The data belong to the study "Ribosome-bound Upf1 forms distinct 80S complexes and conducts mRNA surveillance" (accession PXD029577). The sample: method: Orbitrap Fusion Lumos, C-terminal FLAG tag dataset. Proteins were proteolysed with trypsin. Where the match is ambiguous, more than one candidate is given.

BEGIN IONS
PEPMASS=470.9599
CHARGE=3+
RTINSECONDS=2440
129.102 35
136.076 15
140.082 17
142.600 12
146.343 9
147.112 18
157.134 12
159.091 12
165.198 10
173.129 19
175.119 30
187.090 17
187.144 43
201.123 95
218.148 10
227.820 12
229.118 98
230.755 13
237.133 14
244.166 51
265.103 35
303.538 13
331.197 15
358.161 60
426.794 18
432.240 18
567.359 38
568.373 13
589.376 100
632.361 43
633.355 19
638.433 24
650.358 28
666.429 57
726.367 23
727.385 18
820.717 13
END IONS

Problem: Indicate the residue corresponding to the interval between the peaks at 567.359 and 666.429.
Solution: Gap of 99.070 observed, consistent with residue mass 99.068 for valine (V).

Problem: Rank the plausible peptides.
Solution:
1. SLRPLVLSLTSPK - confident, 99%

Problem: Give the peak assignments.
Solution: y(1)-H2O = 129.102, y(1) = 147.112, a(2) = 173.129, b(2) = 201.123, y(2) = 244.166, y(3) = 331.197, b(5) = 567.359, y(6) = 632.361, a(6) = 638.433, b(6) = 666.429

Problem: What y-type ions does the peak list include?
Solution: y1, y2, y3 and y6.